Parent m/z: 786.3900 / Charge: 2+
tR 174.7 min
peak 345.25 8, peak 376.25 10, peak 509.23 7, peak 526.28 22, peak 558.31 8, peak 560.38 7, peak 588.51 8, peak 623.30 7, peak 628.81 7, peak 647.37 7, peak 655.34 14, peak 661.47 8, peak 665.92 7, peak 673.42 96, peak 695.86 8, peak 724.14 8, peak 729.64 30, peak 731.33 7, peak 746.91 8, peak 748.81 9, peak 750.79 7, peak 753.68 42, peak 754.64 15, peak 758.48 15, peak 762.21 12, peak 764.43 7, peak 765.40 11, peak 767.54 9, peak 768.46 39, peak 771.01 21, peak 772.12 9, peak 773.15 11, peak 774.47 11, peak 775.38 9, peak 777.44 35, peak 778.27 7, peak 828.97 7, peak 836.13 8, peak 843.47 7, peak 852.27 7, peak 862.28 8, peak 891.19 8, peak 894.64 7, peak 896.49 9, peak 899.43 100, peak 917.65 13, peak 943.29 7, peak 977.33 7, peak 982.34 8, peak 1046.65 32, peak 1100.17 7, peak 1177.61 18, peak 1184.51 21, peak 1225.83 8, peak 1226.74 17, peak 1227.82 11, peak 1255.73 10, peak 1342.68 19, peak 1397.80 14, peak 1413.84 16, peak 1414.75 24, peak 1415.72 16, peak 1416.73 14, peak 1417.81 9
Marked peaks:
mz,ion
526.28,y4
655.34,y5
899.43,y7
1184.51,y10
1255.73,y11
558.31,b4
673.42,b5
917.65,b7
1046.65,b8
1177.61,b9
1397.80,b11
509.23,y4-17
768.46,b6-18
758.48,a6
777.44,parent-18(2+)
Possible sequences:
1. [TMT6plex]-SAGLDLMEMYGR (0.99)
Mods: a TMT 6/10/11-plex tag on the N-terminus
Chemical formula: C64[13C]4H111N16[15N]O21S2
Monoisotopic mass: 1570.7686 Da
Error: -2.0 ppm
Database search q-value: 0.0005
Residues the ladder does not order: G3-L4, L6-M7, Y10-G11

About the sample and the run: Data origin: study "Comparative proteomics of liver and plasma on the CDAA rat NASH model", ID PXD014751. Sample: Rattus norvegicus. Experimental condition: strain: Han Wistar (RjHan:WI); time: 12 weeks on diet; diet: CDAA and CSAA animals mixed in one TMT plex. The proteins underwent trypsin digestion. Fragmentation was carried out by CID, with Orbitrap Fusion Lumos as the instrument. Fragment masses are of low resolution, good to about 0.5 m/z.